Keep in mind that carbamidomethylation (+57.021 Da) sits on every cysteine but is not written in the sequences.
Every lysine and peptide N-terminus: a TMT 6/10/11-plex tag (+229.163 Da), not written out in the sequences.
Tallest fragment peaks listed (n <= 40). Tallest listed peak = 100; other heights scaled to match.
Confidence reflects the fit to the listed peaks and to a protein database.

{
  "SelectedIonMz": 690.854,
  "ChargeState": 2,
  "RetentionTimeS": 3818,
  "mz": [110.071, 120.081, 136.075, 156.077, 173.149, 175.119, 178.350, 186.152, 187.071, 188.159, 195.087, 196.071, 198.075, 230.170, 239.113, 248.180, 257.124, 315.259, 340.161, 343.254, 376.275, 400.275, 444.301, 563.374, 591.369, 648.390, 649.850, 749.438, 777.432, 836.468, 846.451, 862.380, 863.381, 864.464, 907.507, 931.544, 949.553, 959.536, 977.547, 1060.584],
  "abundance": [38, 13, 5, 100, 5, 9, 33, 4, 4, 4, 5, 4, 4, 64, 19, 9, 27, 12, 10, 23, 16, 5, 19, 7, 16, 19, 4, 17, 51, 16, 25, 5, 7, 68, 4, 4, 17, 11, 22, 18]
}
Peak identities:
ion	m/z
y(1)	156.077
y(2)	257.124
b(1)	343.254
b(2)	444.301
b(3)	591.369
b(4)	648.390
b(5)	777.432
b(6)	864.464
b(7)	977.547
y(2)-H2O	239.113
y(3)-CH4SO	340.161
b(6)-H2O	846.451
b(7)-H2O	959.536
b(8)-CH4SO	1060.584
a(1)	315.259
a(3)	563.374
a(5)	749.438
a(6)	836.468
a(7)	949.553
int. GE	187.071
imm(H)	110.071
imm(F)	120.081
cleaved tag	230.170
Assignment: LTFGESLM[Oxidation]TH
Confidence: confident
Molecular formula: C58[13C]4H98N13[15N]O19S; Calculated monoisotopic mass: 1379.6958 Da; Explained intensity: 83%; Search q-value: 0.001; Protein match: Bleomycin hydrolase (BLMH, Q13867); Protein positions: 363-372; Protein's organism: Homo sapiens; Precursor neutral mass: 1379.693 Da

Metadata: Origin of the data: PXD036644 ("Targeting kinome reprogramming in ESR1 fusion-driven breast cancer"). Species in the dataset: Homo sapiens and Mus musculus. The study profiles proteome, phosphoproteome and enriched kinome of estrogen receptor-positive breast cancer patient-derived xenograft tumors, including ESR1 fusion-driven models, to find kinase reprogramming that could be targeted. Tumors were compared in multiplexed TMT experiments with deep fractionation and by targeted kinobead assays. Sample details: material: patient-derived xenograft tumor; clinical group: ER-positive breast cancer; fraction: 04. The digesting enzyme was trypsin. The measurements used LTQ Orbitrap as the mass spectrometer and HCD for fragmentation.